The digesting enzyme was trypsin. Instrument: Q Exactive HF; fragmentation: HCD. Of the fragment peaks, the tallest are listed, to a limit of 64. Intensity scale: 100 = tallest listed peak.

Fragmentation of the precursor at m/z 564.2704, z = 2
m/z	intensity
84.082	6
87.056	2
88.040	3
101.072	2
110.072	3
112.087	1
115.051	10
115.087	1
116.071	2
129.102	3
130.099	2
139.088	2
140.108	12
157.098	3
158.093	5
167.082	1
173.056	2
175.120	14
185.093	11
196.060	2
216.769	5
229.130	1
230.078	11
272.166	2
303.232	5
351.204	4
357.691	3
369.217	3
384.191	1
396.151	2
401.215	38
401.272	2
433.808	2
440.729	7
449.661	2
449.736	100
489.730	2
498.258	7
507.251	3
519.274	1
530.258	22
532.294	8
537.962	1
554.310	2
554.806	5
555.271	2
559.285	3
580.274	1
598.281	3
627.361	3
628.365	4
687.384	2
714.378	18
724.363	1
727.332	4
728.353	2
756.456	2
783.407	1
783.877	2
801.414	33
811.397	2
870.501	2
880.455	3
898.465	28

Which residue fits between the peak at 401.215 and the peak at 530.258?
That is a gap of 129.043, so it matches glutamate (E) (residue mass 129.043).

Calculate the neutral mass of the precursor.
It is 1126.526 Da, since (m/z − 1.00728) × 2 gives that value.

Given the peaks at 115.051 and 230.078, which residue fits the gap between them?
The spacing comes out at 115.027. That corresponds to aspartate (D), residue mass 115.027.

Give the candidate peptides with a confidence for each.
GGDPSK[Propionyl]EPER
Estimated confidence: 0.90
Alternatives: nothing close

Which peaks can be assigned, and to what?
a2 at 87.06 | immonium D at 88.04 | immonium R-NH3 at 112.09 | b2 at 115.05 | int(PS-CO) at 157.10 | y1-NH3 at 158.09 | int(PS-H2O) at 167.08 | int(GD) at 173.06 | y1 at 175.12 | int(PS) at 185.09 | b3 at 230.08 | int(PSK[Propionyl]-H2O) at 351.20 | y5++ at 357.69 | int(PSK[Propionyl]) at 369.22 | y3-NH3 at 384.19 | b5-H2O at 396.15 | y3 at 401.22 | y7-H2O++ at 440.73 | y7++ at 449.74 | int(PSK[Propionyl]E) at 498.26 | y8++ at 507.25 | y4 at 530.26 | precursor-H2O++ at 555.27 | b6-H2O at 580.27 | b6 at 598.28 | y5 at 714.38 | b7 at 727.33 | y6-H2O at 783.41 | y6 at 801.41 | y7-H2O at 880.46 | y7 at 898.47